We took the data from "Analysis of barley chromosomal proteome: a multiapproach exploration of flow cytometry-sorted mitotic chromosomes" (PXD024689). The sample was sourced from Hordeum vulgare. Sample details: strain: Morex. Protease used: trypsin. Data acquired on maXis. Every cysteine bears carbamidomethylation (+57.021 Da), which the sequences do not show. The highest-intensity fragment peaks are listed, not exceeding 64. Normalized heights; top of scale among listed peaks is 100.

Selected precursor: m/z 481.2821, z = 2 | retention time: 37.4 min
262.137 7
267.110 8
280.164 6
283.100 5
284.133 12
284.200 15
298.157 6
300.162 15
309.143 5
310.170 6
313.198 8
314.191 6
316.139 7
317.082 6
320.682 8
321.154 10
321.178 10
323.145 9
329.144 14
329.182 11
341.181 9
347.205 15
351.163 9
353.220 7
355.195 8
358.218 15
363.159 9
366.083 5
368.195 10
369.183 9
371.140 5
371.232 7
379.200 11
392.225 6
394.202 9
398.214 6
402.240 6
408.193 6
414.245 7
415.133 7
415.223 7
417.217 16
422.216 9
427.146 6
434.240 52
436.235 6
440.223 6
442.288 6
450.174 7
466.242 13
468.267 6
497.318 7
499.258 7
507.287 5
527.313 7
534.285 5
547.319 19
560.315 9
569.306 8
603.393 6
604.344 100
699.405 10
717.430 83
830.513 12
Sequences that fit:
1) MLLGLSTAR: 99%
Mods: none
Elemental formula: C41H76N12O12S
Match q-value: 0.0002
Order not fixed by the main ion series: T7-R9
Annotated peaks:
262.137 7 unknown
267.110 8 unknown
280.164 6 unknown
283.100 5 unknown
284.133 12 unknown
284.200 15 int(LLG)
298.157 6 unknown
300.162 15 unknown
309.143 5 unknown
310.170 6 unknown
313.198 8 unknown
314.191 6 unknown
316.139 7 unknown
317.082 6 unknown
320.682 8 unknown
321.154 10 unknown
321.178 10 unknown
323.145 9 unknown
329.144 14 unknown
329.182 11 unknown
341.181 9 unknown
347.205 15 y3
351.163 9 unknown
353.220 7 unknown
355.195 8 unknown
358.218 15 b3
363.159 9 unknown
366.083 5 unknown
368.195 10 unknown
369.183 9 unknown
371.140 5 unknown
371.232 7 int(LGLS)
379.200 11 unknown
392.225 6 unknown
394.202 9 unknown
398.214 6 unknown
402.240 6 unknown
408.193 6 unknown
414.245 7 unknown
415.133 7 unknown
415.223 7 unknown
417.217 16 y4-NH3
422.216 9 unknown
427.146 6 unknown
434.240 52 y4
436.235 6 unknown
440.223 6 unknown
442.288 6 unknown
450.174 7 unknown
466.242 13 unknown
468.267 6 unknown
497.318 7 unknown
499.258 7 unknown
507.287 5 unknown
527.313 7 unknown
534.285 5 unknown
547.319 19 y5
560.315 9 unknown
569.306 8 unknown
603.393 6 unknown
604.344 100 y6
699.405 10 unknown
717.430 83 y7
830.513 12 y8